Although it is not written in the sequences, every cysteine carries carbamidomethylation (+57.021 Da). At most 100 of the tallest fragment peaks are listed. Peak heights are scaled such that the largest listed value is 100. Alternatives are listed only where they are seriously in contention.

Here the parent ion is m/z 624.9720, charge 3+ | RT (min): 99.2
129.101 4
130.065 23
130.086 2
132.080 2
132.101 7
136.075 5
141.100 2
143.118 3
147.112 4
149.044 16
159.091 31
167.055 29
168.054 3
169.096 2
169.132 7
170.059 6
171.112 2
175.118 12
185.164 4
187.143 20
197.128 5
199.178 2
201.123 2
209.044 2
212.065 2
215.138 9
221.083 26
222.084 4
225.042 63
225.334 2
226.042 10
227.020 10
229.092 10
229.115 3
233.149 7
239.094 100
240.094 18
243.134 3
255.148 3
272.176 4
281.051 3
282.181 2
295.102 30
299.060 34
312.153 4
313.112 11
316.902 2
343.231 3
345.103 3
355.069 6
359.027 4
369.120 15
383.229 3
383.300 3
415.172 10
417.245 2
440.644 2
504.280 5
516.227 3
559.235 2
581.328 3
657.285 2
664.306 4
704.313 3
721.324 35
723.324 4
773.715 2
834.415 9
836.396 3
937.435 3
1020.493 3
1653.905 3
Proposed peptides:
- NNWLEPVWLGCSLER (very strong, 99%)
PTMs: only the fixed ones; Chemical formula: C84H125N23O24S; Theoretical neutral mass: 1871.8989 Da; Precursor mass error: -2.5 ppm; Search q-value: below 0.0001; Source protein: Putative NiFe hydrogenase large subunit (NITMOv2_1640, A0A088NAA0); Measured neutral mass: 1871.894 Da
Explained peaks:
* 159.091 = imm(W)
* 175.118 = y1
* 212.065 = b2-NH3
* 229.092 = b2
* 415.172 = b3
* 417.245 = y3
* 504.280 = y4
* 664.306 = y5
* 704.313 = y6-NH3
* 721.324 = y6
* 834.415 = y7
* 836.396 = b7-NH3
* 1020.493 = y8

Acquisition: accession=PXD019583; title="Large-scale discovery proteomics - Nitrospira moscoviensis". Derived from Nitrospira moscoviensis. Sample conditions: run type: fraction series; strain: M-1; genome: NZ_CP011801.1; material: cells; medium: NOB mineral salts medium with nitrite; setting: membrane bioreactor, steady state; extract: soluble protein fraction, high pH reversed-phase fractionated; fraction: high pH fraction 6. Digestion enzyme: trypsin. Instrument = Q Exactive.